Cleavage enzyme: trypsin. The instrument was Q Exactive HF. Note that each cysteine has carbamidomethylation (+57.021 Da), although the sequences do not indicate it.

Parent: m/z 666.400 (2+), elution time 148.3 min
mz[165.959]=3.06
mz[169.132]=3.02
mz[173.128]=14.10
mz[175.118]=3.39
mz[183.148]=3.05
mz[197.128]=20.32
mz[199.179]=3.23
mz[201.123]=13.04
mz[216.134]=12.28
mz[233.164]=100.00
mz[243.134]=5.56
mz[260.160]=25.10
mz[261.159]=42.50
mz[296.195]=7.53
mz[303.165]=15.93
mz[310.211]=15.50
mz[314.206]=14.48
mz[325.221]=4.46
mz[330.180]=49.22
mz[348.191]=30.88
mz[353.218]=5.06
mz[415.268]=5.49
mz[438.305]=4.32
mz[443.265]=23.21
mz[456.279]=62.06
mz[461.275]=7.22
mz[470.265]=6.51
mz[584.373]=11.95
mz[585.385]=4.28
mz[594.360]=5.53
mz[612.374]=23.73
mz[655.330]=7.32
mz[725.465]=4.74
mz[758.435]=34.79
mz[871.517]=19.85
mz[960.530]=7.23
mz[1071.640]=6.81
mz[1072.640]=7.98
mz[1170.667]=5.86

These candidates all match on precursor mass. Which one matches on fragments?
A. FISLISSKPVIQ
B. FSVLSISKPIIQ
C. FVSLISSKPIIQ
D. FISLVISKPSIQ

A
The b and y ion matches total 10 for A, 3 for B, 3 for C and 7 for D.

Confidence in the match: 99%
Annotated peaks:
ion	m/z
int. PV-CO	169.132
int. IS-CO	173.128
int. PV	197.128
int. IS	201.123
int. SK	216.134
a2+	233.164
y2-NH3+	243.134
y2+	260.160
b2+	261.159
int. ISL-H2O	296.195
int. SSK	303.165
int. PVI	310.211
int. ISL	314.206
int. KPV	325.221
b3-H2O+	330.180
b3+	348.191
int. KPVI	438.305
b4-H2O+	443.265
y4+	456.279
b4+	461.275
y5+	584.373
y7+	758.435
y8+	871.517
y10+	1071.640
b10+	1072.640